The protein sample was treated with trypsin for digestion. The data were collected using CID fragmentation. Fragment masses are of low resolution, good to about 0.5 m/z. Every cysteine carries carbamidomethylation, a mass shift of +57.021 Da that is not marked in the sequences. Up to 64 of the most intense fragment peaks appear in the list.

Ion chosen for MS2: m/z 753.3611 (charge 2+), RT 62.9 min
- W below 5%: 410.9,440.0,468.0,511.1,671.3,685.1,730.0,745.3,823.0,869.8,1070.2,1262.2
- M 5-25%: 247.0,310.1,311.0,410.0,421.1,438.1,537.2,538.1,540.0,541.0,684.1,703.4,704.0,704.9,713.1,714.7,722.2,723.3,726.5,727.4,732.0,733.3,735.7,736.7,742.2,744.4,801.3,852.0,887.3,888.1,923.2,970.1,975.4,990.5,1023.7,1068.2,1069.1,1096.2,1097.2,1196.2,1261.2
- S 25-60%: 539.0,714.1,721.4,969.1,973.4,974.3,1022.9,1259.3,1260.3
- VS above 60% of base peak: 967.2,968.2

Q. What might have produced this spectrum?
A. VM(+15.99)YEPWFVQYK
Conf.: 99%
Close rivals: none

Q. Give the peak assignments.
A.
310.1  y2
438.1  y3
537.2  y4
684.1  y5
967.2  y7
1096.2  y8
1259.3  y9
704.0  y10(2+)
247.0  b2
410.0  b3
539.0  b4
1068.2  b8
1196.2  b9
421.1  y3-NH3
511.1  a4
744.4  precursor-H2O(2+)
410.9  b3+i
538.1  y4+i
540.0  b4+i
685.1  y5+i
968.2  y7+i
1069.1  b8+i
1097.2  y8+i

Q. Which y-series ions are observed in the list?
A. y2, y3, y4, y5, y7, y8, y9 and y10.

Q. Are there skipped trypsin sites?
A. There are none.

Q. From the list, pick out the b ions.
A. b2, b3, b4, b8 and b9.